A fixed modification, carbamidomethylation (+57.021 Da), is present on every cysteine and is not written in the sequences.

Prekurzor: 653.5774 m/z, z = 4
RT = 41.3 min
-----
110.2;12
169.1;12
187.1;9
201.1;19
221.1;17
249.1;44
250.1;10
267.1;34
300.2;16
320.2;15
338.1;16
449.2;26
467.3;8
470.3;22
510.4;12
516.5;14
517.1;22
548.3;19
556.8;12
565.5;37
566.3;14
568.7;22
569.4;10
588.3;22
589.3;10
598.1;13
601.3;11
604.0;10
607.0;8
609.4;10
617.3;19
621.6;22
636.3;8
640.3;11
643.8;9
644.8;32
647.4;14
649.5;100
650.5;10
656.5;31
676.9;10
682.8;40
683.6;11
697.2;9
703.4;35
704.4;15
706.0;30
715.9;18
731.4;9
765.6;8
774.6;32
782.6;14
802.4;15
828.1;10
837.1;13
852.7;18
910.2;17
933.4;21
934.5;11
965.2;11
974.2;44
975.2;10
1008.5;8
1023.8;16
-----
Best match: EHAEVVGADGVHVGTVDHVDGDRIK
Chance of being right: 0.99
Calculated mass: 2610.2786 Da
Error: +0.7 ppm
Bond coverage: 14 of 24
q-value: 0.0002
Measured neutral mass: 2610.280 Da
Annotated peaks: 588.3: y5, 703.4: y6, 802.4: y7, 470.3: y8++, 656.5: y12++, 706.0: y13++, 774.6: y14++, 852.7: y16++, 910.2: y17++, 974.2: y19++, 1023.8: y20++, 682.8: y20+++, 715.9: y21+++, 782.6: y23+++, 267.1: b2, 338.1: b3, 467.3: b4, 837.1: b17++, 249.1: b2-H2O, 320.2: b3-H2O, 449.2: b4-H2O, 548.3: b5-H2O, 828.1: b17-H2O++ or y24+++, 649.5: parent-H2O++++, 110.2: imm(H), 589.3: y5 isotope

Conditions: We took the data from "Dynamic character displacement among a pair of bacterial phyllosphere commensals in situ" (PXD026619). Organisms in this study: Rhizobium sp. Leaf68 and Sphingomonas sp. Leaf257. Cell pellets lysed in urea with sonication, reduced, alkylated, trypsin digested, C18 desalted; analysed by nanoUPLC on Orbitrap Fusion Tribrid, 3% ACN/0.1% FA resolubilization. Proteolysis was carried out with trypsin. Acquired on Orbitrap Fusion with HCD. Low-resolution MS/MS; allow 0.5 m/z on fragment masses.